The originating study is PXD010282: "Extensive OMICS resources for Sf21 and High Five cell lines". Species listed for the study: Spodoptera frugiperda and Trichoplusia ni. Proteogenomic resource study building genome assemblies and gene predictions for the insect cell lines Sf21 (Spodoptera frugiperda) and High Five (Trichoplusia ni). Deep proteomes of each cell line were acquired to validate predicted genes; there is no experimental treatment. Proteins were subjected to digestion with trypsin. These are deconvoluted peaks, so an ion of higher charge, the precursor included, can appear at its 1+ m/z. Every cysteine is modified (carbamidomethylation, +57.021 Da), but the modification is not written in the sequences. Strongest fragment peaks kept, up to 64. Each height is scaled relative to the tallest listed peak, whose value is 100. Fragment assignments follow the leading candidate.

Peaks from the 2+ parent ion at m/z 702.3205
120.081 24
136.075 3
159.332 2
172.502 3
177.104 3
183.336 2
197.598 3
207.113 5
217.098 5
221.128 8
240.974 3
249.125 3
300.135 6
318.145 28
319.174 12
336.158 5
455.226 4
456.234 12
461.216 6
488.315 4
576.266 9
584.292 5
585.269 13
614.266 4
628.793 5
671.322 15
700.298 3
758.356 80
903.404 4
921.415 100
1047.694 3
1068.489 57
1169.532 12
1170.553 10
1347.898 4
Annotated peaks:
ion	m/z
y3+ +SGR	319.174
y4+ +H	456.234
y5+ +Q	584.292
y6+ +S	671.322
y7+ +S	758.356
y8+ +Y	921.415
y8++	461.216
y9+ +F	1068.489
y10+ +T	1169.532
y10++	585.269
y11++ +S	628.793
b3+ +FST	336.158
y8-H2O+	903.404
y10-H2O++	576.266
b2-H2O+	217.098
b3-H2O+	318.145
a2+	207.113
internal-TF-CO	221.128
internal-TF	249.125
immonium F	120.081
immonium Y	136.075
Interpretation: FSTFYSSQHSGR
Probability correct: 99%
Chemical formula: C62H86N18O20; Precursor mass error: -0.1 ppm; Matched intensity: 89%; Bond coverage: 9 of 11; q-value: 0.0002; Organism: Trichoplusia ni; Neutral mass: 1402.626 Da; Residues whose order the peaks leave open: S10-R12